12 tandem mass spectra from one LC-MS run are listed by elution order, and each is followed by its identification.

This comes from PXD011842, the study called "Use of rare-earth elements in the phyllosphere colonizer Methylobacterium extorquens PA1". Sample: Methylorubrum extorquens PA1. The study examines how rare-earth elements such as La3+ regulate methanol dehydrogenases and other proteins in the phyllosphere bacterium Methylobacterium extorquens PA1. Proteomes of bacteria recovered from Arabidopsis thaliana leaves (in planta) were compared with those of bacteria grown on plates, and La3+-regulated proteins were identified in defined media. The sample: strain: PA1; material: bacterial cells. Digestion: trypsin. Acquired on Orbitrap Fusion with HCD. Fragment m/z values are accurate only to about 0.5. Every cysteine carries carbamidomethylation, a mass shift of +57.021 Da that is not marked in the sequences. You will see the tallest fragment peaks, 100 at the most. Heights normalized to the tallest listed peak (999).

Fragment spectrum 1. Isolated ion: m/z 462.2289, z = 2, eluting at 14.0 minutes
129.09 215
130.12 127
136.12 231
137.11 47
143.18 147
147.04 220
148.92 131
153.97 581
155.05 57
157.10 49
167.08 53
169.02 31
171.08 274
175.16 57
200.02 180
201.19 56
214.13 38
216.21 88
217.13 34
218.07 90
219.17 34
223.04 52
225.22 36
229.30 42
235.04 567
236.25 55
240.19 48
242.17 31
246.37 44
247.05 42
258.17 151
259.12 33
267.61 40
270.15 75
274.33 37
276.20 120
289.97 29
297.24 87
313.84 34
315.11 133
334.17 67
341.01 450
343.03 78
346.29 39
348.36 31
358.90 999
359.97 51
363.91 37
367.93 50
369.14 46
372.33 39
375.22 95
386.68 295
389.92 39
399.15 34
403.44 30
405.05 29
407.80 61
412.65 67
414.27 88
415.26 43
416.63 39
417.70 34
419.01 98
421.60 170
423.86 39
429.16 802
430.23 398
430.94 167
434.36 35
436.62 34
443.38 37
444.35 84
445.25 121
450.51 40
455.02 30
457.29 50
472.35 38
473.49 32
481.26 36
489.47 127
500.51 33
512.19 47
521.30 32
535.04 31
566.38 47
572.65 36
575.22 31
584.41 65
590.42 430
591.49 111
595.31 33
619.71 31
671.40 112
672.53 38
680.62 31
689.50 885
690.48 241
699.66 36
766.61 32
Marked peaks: 147.04 = y1 +K, 276.20 = y2 +E, 375.22 = y3 +V, 489.47 = y4 +N, 590.42 = y5 +T, 689.50 = y6 +V, 419.01 = y7^2 +M(ox), 235.04 = b2 +SM(ox), 334.17 = b3 +V, 129.09 = y1-H2O, 258.17 = y2-H2O, 671.40 = y6-H2O, 591.49 = y5 13C, 672.53 = y6-H2O 13C, 690.48 = y6 13C
Best match: SM(ox)VTNVEK
Reliability: high, 99%
Measured neutral mass: 922.443 Da

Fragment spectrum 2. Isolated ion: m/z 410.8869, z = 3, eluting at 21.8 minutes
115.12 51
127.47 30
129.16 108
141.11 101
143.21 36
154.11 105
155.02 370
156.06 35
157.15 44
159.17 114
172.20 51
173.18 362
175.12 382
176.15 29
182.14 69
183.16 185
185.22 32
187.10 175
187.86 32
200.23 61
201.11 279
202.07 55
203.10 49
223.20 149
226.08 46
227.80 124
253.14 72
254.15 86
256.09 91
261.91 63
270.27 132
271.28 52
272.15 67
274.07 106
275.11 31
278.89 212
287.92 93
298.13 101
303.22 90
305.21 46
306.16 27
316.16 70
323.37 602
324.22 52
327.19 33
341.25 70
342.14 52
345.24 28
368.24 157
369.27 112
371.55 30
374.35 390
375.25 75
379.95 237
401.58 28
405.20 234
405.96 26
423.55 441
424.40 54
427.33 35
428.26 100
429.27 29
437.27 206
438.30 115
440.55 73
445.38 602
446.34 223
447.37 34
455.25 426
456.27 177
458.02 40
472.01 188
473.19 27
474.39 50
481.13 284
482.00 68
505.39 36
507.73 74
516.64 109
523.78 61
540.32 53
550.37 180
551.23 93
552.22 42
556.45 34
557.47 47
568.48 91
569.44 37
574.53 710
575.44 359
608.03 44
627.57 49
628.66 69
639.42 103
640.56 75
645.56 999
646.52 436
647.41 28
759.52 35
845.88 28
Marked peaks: 175.12 = y1 +R, 303.22 = y2 +K, 374.35 = y3 +A, 445.38 = y4 +A, 223.20 = y4^2, 574.53 = y5 +E, 287.92 = y5^2, 645.56 = y6 +A, 323.37 = y6^2, 379.95 = y7^2 +I, 423.55 = y8^2 +S, 481.13 = y9^2 +D, 516.64 = y10^2 +A, 200.23 = b2 +QA, 428.26 = y4-NH3, 472.01 = y9-H2O^2, 183.16 = b2-NH3, 254.15 = b3-NH3, 455.25 = b5-H2O, 639.42 = b7-H2O, 172.20 = a2, 368.24 = b4-H2O or y11^3, 405.20 = parent-H2O^3, 375.25 = y3 13C, 446.34 = y4 13C, 456.27 = b5-H2O 13C, 575.44 = y5 13C, 646.52 = y6 13C
Best match: QAADSIAEAAKR
Reliability: high, 99%
Measured neutral mass: 1229.639 Da

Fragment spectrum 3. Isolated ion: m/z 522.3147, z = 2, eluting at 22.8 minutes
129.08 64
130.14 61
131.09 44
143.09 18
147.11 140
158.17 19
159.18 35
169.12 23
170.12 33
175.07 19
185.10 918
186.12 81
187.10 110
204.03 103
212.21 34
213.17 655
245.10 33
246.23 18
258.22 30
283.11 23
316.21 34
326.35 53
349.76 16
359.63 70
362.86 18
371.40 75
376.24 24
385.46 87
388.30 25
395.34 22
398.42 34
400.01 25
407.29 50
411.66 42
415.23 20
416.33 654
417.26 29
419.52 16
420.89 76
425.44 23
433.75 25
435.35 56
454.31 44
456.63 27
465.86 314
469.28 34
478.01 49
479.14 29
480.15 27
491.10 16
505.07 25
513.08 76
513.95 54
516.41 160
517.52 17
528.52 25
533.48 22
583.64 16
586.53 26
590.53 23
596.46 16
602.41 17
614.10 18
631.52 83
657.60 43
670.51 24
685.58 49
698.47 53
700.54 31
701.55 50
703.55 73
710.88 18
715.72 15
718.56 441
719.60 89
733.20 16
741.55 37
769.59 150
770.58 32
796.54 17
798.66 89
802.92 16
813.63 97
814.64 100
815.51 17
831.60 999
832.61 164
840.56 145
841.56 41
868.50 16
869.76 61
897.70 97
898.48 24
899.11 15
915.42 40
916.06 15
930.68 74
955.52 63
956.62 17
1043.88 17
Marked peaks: 147.11 = y1 +K, 516.41 = y4 +RNV, 631.52 = y5 +D, 718.56 = y6 +S, 831.60 = y7 +L, 416.33 = y7^2, 930.68 = y8 +V, 465.86 = y8^2, 213.17 = b2 +LV, 326.35 = b3 +L, 528.52 = b5 +SD, 798.66 = b7 +RN, 897.70 = b8 +V, 700.54 = y6-H2O, 701.55 = y6-NH3, 813.63 = y7-H2O, 814.64 = y7-NH3, 395.34 = b4-H2O, 185.10 = a2, 385.46 = a4, 517.52 = y4 13C, 719.60 = y6 13C, 815.51 = y7-NH3 13C, 832.61 = y7 13C
Best match: LVLSDRNVK
Reliability: high, 99%
Measured neutral mass: 1042.615 Da

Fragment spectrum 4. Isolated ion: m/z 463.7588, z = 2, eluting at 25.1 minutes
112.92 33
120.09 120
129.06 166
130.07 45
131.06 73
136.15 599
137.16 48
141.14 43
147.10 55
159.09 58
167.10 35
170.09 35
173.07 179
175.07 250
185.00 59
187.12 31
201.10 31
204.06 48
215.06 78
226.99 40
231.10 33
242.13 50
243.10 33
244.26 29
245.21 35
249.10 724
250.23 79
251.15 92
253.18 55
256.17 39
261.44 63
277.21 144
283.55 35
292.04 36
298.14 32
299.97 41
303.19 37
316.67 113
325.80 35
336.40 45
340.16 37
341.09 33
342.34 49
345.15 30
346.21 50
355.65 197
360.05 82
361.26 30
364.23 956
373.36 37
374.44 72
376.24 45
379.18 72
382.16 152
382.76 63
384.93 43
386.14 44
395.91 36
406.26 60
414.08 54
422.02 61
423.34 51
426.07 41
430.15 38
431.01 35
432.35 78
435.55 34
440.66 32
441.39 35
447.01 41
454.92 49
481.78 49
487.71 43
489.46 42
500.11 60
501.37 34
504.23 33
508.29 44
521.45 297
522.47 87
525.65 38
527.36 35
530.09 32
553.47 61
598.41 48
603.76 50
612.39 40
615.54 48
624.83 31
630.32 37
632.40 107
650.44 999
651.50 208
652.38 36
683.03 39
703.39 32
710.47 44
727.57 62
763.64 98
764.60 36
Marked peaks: 175.07 = y1 +R, 374.44 = y3 +AK, 521.45 = y4 +F, 650.44 = y5 +E, 763.64 = y6 +I, 277.21 = b2 +YI, 406.26 = b3 +E, 553.47 = b4 +F, 632.40 = y5-H2O, 249.10 = a2, 120.09 = immonium F, 522.47 = y4 13C, 651.50 = y5 13C, 764.60 = y6 13C
Best match: YIEFAKR
Reliability: high, 99%
Measured neutral mass: 925.503 Da

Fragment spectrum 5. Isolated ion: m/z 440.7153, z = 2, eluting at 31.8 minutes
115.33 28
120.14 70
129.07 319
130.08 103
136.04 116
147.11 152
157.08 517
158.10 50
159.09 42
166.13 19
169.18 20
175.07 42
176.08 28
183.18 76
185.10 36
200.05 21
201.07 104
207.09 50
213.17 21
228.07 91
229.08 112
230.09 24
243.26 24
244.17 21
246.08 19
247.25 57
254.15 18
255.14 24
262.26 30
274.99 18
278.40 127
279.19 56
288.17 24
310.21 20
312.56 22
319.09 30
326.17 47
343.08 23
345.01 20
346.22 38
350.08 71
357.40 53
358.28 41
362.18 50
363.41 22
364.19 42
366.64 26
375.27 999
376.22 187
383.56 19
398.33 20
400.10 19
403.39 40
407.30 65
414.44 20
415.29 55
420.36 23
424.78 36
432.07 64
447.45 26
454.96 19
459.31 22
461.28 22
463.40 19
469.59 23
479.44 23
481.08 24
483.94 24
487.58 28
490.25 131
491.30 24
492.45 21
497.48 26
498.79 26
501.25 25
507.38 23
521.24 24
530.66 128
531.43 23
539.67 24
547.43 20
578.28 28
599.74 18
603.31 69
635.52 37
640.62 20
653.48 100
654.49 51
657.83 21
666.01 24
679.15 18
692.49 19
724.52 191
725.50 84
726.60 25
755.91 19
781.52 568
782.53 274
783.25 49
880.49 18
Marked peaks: 147.11 = y1 +K, 278.40 = y2 +M, 375.27 = y3 +P, 490.25 = y4 +D, 653.48 = y5 +Y, 724.52 = y6 +A, 781.52 = y7 +G, 157.08 = b2 +VG, 228.07 = b3 +A, 603.31 = b6 +YDP, 129.07 = a2, 136.04 = immonium Y, 376.22 = y3 13C, 491.30 = y4 13C, 654.49 = y5 13C, 725.50 = y6 13C, 782.53 = y7 13C
Best match: VGAYDPMK
Reliability: high, 99%
Measured neutral mass: 879.416 Da

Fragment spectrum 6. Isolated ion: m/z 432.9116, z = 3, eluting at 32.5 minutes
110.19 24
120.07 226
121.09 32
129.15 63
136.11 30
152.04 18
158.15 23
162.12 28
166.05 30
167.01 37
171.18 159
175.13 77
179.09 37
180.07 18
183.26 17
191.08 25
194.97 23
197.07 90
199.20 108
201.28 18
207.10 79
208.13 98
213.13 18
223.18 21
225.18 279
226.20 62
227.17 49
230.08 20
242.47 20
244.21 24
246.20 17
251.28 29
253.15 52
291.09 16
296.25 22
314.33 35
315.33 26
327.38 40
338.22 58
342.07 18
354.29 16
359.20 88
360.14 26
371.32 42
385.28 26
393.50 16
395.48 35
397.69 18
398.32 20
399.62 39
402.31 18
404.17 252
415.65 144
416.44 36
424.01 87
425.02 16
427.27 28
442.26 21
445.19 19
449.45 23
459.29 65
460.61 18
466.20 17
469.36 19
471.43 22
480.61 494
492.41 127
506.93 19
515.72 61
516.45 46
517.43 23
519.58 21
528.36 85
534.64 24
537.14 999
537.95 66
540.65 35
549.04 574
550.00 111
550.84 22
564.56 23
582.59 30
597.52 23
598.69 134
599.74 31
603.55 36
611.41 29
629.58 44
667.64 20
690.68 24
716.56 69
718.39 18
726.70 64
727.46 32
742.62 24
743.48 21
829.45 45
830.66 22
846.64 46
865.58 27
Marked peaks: 175.13 = y1 +R, 359.20 = y3 +PS, 424.01 = y7^2, 480.61 = y8^2 +I, 537.14 = y9^2 +L, 404.17 = y10^3 +H, 225.18 = b2 +SH, 338.22 = b3 +L, 197.07 = a2, 110.19 = immonium H, 360.14 = y3 13C
Best match: SHLISMLRPSR
Reliability: high, 99%
Measured neutral mass: 1295.713 Da

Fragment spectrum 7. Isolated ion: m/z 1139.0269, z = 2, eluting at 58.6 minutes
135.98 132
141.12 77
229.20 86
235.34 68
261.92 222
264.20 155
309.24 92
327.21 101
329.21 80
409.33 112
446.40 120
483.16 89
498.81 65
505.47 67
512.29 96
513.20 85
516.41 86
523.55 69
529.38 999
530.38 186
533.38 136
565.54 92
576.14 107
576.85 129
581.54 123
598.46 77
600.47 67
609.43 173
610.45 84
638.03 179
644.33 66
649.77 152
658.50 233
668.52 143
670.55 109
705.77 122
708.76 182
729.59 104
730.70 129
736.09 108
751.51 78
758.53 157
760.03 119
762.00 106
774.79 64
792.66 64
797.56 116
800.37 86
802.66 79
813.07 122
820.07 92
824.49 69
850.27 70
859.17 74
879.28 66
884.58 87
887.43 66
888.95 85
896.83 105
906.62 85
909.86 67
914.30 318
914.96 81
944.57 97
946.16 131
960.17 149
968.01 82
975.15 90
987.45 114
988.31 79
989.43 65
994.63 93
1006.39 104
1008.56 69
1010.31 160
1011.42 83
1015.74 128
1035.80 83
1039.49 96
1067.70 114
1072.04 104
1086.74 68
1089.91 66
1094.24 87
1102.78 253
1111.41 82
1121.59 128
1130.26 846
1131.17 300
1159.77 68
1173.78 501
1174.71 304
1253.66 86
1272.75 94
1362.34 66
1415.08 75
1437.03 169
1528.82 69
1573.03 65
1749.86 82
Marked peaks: 529.38 = y5, 600.47 = y6 +A, 729.59 = y7 +E, 914.30 = y9 +GQ, 1015.74 = y10 +T, 1102.78 = y11 +S, 1173.78 = y12 +A, 1272.75 = y13 +V, 512.29 = y5-NH3, 446.40 = b5-NH3, 609.43 = b6-NH3, 824.49 = b8-H2O, 987.45 = b9-H2O, 264.20 = a2, 598.46 = a6, 1130.26 = parent-H2O^2, 135.98 = immonium Y, 530.38 = y5 13C, 610.45 = b6-NH3 13C, 1174.71 = y12 13C
Best match: QYGGGYSEYVASTGQEAPGLRS
Reliability: fairly high, 90%
Measured neutral mass: 2276.039 Da

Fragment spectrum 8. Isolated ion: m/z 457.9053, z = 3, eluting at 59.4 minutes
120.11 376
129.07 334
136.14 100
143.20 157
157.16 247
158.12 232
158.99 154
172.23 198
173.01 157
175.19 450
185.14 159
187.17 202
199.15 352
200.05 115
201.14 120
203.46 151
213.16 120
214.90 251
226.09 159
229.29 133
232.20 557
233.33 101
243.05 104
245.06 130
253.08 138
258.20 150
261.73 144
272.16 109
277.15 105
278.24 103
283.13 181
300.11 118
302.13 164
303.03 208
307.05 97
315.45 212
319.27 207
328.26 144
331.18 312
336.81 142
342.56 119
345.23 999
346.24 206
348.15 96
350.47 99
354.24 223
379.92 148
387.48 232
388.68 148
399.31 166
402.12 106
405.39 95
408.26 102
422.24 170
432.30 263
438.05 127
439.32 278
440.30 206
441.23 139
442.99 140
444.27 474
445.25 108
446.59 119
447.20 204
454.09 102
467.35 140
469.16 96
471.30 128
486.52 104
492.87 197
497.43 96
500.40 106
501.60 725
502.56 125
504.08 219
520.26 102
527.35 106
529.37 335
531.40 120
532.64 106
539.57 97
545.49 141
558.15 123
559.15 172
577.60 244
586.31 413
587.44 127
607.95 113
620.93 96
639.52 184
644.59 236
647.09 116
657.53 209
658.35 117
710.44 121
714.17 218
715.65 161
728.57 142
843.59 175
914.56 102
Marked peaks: 175.19 = y1 +R, 232.20 = y2 +G, 345.23 = y3 +L, 529.37 = y5 +AL, 467.35 = y9^2, 187.17 = b2 +SV, 439.32 = b4 +HD, 586.31 = b5 +F, 914.56 = b9, 157.16 = y1-H2O, 328.26 = y3-NH3, 120.11 = immonium F, 587.44 = b5 13C
Best match: SVHDFAADALLGR
Reliability: high, 99%
Measured neutral mass: 1370.694 Da

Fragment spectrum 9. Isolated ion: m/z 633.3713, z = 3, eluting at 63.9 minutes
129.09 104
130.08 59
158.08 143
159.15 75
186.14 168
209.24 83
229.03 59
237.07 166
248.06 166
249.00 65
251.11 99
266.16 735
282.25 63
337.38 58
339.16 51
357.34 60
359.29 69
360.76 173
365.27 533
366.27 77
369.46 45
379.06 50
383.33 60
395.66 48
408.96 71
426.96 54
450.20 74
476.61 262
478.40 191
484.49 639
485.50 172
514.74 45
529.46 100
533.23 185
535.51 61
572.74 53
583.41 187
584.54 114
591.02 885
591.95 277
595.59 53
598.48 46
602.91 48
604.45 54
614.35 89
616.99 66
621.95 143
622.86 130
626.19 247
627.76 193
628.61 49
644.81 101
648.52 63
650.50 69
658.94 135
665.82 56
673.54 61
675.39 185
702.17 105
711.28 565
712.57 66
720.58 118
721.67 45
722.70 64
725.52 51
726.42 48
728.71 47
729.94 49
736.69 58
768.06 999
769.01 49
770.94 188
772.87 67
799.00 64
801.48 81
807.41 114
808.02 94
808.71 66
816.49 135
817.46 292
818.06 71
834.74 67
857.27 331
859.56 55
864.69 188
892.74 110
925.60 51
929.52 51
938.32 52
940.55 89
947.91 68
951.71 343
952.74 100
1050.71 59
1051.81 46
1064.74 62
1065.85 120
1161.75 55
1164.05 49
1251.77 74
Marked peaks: 484.49 = y4, 583.41 = y5 +V, 720.58 = y6 +H, 360.76 = y6^2, 807.41 = y7 +S, 864.69 = y8 +G, 951.71 = y9 +S, 476.61 = y9^2, 1064.74 = y10 +L, 533.23 = y10^2, 626.19 = y12^2 +SV, 711.28 = y14^2 +GL, 817.46 = y16^2 +VI, 591.02 = y17^3 +H, 129.09 = b2 +GA, 266.16 = b3 +H, 365.27 = b4 +V, 478.40 = b5 +I, 535.51 = b6 +G, 648.52 = b7 +L, 834.74 = b9 +SV, 702.17 = y14-H2O^2, 627.76 = parent-H2O^3, 366.27 = b4 13C, 485.50 = y4 13C, 721.67 = y6 13C, 952.74 = y9 13C
Best match: GAHVIGLSVLSGSHVPLVR
Reliability: high, 99%
Measured neutral mass: 1897.092 Da

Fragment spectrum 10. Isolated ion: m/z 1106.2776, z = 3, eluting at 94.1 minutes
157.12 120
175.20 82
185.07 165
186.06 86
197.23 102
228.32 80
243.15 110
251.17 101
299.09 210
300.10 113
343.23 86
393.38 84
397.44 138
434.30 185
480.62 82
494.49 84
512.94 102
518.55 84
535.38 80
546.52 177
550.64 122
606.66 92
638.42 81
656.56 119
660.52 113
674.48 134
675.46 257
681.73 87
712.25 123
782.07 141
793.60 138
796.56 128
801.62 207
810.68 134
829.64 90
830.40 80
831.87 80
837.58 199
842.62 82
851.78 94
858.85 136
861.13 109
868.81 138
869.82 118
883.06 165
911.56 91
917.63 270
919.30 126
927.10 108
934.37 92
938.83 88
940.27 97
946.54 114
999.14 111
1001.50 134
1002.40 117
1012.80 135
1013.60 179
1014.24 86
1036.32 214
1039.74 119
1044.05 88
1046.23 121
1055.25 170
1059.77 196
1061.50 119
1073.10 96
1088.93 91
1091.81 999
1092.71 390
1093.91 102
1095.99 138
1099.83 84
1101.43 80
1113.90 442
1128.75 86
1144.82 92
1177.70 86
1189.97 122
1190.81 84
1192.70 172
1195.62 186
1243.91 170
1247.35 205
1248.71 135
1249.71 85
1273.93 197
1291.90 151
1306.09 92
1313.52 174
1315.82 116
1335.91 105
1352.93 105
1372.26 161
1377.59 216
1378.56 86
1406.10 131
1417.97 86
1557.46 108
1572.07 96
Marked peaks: 175.20 = y1 +R, 393.38 = y3 +FA, 535.38 = y5 +AA, 606.66 = y6 +A, 810.68 = y8 +GF, 1091.81 = y11 +PLA, 1291.90 = y13 +TV, 858.85 = y17^2, 1128.75 = y22^2, 674.48 = b7, 1113.90 = b22^2, 1572.07 = b32^2, 228.32 = y2-H2O, 343.23 = b4-H2O, 656.56 = b7-H2O, 1092.71 = y11 13C
Best match: TATSLTVSATKPDAKEPTIITVPLAGFAAAFAR
Reliability: fairly high, 90%
Measured neutral mass: 3315.811 Da

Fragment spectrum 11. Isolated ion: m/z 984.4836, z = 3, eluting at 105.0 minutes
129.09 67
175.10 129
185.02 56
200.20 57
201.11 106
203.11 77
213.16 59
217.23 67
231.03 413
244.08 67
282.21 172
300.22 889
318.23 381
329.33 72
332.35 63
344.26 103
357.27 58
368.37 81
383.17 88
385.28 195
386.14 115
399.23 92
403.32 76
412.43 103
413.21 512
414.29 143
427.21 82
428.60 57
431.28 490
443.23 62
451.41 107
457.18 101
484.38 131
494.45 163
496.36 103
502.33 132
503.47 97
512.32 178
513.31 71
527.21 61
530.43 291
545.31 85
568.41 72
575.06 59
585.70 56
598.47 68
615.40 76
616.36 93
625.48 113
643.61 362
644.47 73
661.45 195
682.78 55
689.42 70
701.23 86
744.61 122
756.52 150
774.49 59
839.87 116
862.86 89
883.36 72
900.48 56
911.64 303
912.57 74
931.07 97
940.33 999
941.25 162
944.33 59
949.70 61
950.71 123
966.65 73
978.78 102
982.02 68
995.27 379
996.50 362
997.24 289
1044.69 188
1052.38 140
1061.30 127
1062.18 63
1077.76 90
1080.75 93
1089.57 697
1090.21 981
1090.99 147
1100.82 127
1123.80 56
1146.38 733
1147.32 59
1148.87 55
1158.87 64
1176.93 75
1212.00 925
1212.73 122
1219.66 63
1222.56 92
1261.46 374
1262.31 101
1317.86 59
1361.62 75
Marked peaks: 175.10 = y1 +R, 689.42 = y6, 949.70 = y8 +FL, 1077.76 = y9 +Q, 575.06 = y10^2 +A, 1219.66 = y11 +A, 839.87 = y15^2, 911.64 = y17^2 +GS, 940.33 = y18^2 +G, 1061.30 = y20^2 +EI, 1089.57 = y21^2 +G, 1146.38 = y22^2 +I, 1212.00 = y23^2 +M, 1261.46 = y24^2 +V, 1317.86 = y25^2 +I, 318.23 = b3 +TES, 431.28 = b4 +I, 530.43 = b5 +V, 661.45 = b6 +M, 774.49 = b7 +I, 357.27 = y3-NH3, 931.07 = y18-H2O^2, 1080.75 = y21-H2O^2, 213.16 = b2-H2O, 300.22 = b3-H2O, 413.21 = b4-H2O, 512.32 = b5-H2O, 756.52 = b7-H2O, 203.11 = a2, 403.32 = a4, 502.33 = a5, 978.78 = parent-H2O^3, 414.29 = b4-H2O 13C, 513.31 = b5-H2O 13C
Best match: TESIVMIGEIGGSAEEEAAQFLADEAKR
Reliability: high, 99%
Measured neutral mass: 2950.429 Da

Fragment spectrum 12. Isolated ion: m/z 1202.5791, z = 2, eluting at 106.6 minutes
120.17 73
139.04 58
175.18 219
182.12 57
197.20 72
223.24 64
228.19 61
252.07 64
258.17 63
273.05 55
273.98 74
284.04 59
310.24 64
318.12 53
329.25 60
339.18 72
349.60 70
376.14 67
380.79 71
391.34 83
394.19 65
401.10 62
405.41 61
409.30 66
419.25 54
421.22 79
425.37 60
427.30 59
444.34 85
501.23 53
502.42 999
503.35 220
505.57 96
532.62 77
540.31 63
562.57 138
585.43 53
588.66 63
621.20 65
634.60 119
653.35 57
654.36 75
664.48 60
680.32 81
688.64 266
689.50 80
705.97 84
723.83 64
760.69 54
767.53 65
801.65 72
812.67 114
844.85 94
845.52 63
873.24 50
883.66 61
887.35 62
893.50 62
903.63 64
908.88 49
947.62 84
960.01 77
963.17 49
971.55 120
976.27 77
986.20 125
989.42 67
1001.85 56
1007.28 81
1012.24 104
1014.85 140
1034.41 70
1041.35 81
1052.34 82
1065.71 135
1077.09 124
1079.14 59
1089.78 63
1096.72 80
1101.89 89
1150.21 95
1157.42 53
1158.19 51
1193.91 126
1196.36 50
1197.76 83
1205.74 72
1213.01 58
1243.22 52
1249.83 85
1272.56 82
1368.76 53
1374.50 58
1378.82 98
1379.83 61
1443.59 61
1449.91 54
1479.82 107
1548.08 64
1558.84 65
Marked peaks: 175.18 = y1 +R, 405.41 = y3 +MV, 502.42 = y4 +P, 688.64 = y5 +W, 1089.78 = y9, 1378.82 = y12 +STT, 1479.82 = y13 +T, 883.66 = y7-H2O, 971.55 = y8-NH3, 419.25 = b4-H2O, 409.30 = a4, 1193.91 = parent-H2O^2, 120.17 = immonium F, 503.35 = y4 13C, 689.50 = y5 13C, 1379.83 = y12 13C
Best match: EGSYFDLLTSTTTSNVWPMVR
Reliability: fairly high, 90%
Measured neutral mass: 2403.144 Da